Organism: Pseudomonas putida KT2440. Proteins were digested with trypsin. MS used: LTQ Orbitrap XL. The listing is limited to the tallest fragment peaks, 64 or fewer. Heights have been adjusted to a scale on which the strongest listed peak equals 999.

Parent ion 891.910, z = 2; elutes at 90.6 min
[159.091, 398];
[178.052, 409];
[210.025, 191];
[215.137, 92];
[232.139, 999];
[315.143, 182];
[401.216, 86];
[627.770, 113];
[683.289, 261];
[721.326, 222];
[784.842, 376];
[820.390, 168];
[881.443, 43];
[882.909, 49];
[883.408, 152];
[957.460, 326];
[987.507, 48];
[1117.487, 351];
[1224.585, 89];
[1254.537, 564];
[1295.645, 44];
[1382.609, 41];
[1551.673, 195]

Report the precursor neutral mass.
That works out to 1781.805 Da: (m/z − 1.00728) × 2.

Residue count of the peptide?
Number of residues: 15.

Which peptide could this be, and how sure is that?
TLWQHC[Carbamidomethyl]HVATMADGR
Estimated probability: 0.99

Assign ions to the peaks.
mz,ion
159.091,imm W
215.137,b2
232.139,y2
315.143,internal-WQ
401.216,b3
627.770,y11 2+
683.289,y12-NH3 2+
721.326,y7
784.842,y13 2+
820.390,y8
882.909,prec-H2O 2+
883.408,prec-NH3 2+
957.460,y9
1117.487,y10
1254.537,y11
1382.609,y12
1551.673,b13

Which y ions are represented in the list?
y2, y7, y8, y9, y10, y11, y12 and y13.

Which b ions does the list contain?
b2, b3 and b13.

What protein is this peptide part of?
Imidazolonepropionase (hutI, Q88CZ9), residues 3 to 17.

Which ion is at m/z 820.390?
You are looking at y8 at m/z 820.390, which corresponds to the last 8 residues (VATMADGR), charge 1+.